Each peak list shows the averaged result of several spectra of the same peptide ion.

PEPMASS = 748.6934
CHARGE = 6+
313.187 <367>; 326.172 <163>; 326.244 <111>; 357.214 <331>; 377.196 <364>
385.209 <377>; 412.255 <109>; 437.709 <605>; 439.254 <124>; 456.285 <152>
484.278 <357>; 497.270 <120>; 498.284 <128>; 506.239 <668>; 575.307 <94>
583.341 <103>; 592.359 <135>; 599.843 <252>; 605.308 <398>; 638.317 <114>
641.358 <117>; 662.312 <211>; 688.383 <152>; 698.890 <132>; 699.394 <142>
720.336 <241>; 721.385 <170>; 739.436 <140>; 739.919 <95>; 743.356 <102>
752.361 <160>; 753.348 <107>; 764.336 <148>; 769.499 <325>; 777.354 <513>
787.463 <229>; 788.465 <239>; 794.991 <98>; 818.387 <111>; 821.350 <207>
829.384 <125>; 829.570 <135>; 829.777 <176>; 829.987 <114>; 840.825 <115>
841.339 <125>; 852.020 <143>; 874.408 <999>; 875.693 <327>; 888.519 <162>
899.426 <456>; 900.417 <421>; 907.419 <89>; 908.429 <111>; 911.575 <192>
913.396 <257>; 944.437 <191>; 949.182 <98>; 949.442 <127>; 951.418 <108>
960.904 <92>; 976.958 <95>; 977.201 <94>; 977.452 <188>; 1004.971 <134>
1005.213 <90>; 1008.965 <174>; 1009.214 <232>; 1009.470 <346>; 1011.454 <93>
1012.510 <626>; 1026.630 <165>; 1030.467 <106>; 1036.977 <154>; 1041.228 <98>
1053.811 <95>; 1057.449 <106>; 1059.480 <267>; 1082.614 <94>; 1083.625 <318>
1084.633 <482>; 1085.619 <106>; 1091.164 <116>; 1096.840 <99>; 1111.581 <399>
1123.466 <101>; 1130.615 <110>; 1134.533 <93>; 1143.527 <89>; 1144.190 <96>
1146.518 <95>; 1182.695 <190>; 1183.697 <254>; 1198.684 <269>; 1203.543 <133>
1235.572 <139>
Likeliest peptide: LVIQELQQ[+0.9840]TEKPDIIIAATHMGHYDN[+0.9840]GEHGSNAPGDVEMAR
Confidence: 30%
Close rivals: LVIQELQ[+0.9840]QTEKPDIIIAATHMGHYDN[+0.9840]GEHGSNAPGDVEMAR (30%); LVIQELQQTEKPDIIIAATHMGHYDN[+0.9840]GEHGSN[+0.9840]APGDVEMAR (25%); another sequence or form (15%)
Protein: Protein UshA (ushA, P07024); Taxon: Escherichia coli
Peak labels (best match): 377.20 is y3, 506.24 is y4, 605.31 is y5, 720.34 is y6, 777.35 is y7, 874.41 is y8, 437.71 is y8²⁺, 1059.48 is y10, 1146.52 is y11, 1203.54 is y12, 821.35 is y16²⁺, 852.02 is y24³⁺, 875.69 is y25³⁺, 913.40 is y26³⁺, 326.24 is b3, 583.34 is b5, 326.17 is internal PDI, 357.21 is internal IAAT, 439.25 is internal PDII, 484.28 is internal IQEL

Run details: The sample originates from Escherichia coli. Fragmentation by HCD.